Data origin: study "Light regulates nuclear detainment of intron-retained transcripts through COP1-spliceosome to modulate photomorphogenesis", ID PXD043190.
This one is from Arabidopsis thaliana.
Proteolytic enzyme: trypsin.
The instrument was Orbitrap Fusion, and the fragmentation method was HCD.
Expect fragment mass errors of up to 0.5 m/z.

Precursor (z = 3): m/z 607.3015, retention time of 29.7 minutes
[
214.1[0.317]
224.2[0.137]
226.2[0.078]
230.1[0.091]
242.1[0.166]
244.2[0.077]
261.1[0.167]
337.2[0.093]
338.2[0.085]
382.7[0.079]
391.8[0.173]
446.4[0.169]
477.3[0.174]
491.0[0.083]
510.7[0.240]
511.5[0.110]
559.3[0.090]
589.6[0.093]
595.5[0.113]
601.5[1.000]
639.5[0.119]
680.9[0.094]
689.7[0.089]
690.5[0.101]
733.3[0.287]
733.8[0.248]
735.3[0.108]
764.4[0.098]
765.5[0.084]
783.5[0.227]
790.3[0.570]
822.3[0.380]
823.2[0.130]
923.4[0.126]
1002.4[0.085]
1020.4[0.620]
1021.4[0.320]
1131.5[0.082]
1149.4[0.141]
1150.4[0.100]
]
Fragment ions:
261.1,y2 +NK
477.3,y4 +SE
735.3,y6 +EE
822.3,y7 +S
923.4,y8 +T
1020.4,y9 +P
510.7,y9++
1149.4,y10 +E
639.5,y11++ +K
689.7,y12++ +T
733.3,y13++ +S
790.3,y14++ +L
242.1,b2 +QL
244.2,y2-NH3
1002.4,y9-H2O
1131.5,y10-H2O
680.9,y12-H2O++
224.2,b2-H2O
337.2,b3-H2O
491.0,b9-H2O++
214.1,a2
601.5,precursor-H2O+++
823.2,y7 isotope
1021.4,y9 isotope
1150.4,y10 isotope
Plausible peptides: {"QLLSTKEPTSEESENK": "secure"}
PTMs: none
Chemical formula: C75H126N20O32
Monoisotopic mass: 1818.8847 Da
Backbone bonds with an ion: 11 of 15
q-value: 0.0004
Neutral mass: 1818.883 Da
Residues the ladder does not order: Q1-L2, S13-E14, N15-K16